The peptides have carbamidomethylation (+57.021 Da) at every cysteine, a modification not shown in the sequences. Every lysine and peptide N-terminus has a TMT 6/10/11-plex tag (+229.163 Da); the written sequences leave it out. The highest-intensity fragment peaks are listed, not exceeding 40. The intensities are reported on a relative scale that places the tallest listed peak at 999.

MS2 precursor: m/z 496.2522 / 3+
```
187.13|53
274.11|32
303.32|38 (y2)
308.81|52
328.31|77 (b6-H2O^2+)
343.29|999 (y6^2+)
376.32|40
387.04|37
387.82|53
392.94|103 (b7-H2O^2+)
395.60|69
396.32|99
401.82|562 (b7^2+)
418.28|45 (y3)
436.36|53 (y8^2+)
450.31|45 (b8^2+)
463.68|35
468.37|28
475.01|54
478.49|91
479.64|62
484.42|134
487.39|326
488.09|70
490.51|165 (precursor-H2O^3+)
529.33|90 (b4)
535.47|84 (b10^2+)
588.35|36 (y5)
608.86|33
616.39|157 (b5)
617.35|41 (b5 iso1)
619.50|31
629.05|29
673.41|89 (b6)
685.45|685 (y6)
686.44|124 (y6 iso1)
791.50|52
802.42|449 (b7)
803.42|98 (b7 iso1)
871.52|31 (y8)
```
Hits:
#1 GGNASGEPGLDQR (very strong, 99%)
Theoretical neutral mass: 1485.7375 Da | Precursor error: -1.8 ppm | Explained intensity: 74% | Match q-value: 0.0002 | Source protein: Lysine-specific demethylase 3B (KDM3B, Q7LBC6) | Residues: 326-338 | Stretches of unproven order: G1-A4, G9-L10, Q12-R13

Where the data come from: Origin (species): Homo sapiens. Digestion enzyme: trypsin. Mass spectrometer Orbitrap Fusion Lumos, fragmentation CID. The fragment scans are low resolution (about ±0.5 m/z).